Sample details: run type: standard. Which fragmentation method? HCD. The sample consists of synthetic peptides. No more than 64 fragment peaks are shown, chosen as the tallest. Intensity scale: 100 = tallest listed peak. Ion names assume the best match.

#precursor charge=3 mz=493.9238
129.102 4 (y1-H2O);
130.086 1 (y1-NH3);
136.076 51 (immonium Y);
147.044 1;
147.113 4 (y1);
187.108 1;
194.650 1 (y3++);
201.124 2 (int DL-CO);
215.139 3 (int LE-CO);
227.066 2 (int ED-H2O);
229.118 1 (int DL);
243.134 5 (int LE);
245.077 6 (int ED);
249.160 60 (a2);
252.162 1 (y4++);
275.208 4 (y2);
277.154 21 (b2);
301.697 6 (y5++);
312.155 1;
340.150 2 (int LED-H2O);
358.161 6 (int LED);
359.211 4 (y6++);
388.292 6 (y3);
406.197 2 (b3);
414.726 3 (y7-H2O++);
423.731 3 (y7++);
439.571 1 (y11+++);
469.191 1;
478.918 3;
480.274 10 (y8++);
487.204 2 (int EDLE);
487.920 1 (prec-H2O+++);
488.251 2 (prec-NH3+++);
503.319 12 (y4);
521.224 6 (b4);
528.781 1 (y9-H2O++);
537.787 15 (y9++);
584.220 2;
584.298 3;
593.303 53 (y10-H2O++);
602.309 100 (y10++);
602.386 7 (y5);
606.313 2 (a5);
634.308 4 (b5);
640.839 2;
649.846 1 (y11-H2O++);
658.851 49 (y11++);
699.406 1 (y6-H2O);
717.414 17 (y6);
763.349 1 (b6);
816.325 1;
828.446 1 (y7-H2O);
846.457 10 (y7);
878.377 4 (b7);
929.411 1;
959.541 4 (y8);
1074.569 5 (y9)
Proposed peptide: YLEDLEDVDLKK (very strong)
PTMs: none | Monoisotopic mass: 1478.7504 Da | Precursor mass error: -0.6 ppm | Bond coverage: 11 of 11 | Observed mass: 1478.750 Da | Residues the ladder does not order: none